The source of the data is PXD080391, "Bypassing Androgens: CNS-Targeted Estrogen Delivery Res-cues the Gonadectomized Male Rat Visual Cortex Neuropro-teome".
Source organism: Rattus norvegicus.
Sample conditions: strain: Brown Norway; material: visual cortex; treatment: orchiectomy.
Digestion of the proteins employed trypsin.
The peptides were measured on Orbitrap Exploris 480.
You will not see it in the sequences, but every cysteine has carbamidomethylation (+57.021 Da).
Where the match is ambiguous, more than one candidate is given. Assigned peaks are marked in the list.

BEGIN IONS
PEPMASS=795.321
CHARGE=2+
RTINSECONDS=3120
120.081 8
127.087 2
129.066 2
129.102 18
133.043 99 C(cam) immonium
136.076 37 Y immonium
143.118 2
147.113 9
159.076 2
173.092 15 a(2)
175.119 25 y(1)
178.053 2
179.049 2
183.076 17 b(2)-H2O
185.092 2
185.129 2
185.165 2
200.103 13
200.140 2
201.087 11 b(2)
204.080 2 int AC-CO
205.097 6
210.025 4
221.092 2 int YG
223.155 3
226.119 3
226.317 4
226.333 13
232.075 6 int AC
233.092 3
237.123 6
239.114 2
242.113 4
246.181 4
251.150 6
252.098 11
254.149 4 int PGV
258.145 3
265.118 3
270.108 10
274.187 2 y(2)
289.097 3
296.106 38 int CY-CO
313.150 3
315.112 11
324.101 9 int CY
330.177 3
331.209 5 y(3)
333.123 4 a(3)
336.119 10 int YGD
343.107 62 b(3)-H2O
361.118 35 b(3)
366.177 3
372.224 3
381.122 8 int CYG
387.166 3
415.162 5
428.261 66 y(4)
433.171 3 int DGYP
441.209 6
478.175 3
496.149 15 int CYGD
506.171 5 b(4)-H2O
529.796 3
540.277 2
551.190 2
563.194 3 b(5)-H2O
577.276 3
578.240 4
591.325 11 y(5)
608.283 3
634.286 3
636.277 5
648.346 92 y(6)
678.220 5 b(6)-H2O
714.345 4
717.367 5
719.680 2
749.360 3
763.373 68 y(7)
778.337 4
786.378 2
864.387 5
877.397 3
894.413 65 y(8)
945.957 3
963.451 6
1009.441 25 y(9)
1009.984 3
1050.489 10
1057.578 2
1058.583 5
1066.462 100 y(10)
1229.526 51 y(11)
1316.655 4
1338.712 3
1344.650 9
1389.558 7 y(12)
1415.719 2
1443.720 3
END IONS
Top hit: EACYGDMDGYPGVR
P(correct): 99%
Matched intensity: 75%
Bond coverage: 12 of 13
Source protein: Brevican core protein (Bcan, P55068)
Taxon: Rattus norvegicus
Measured neutral mass: 1588.627 Da
Residues the ladder does not order: E1-A2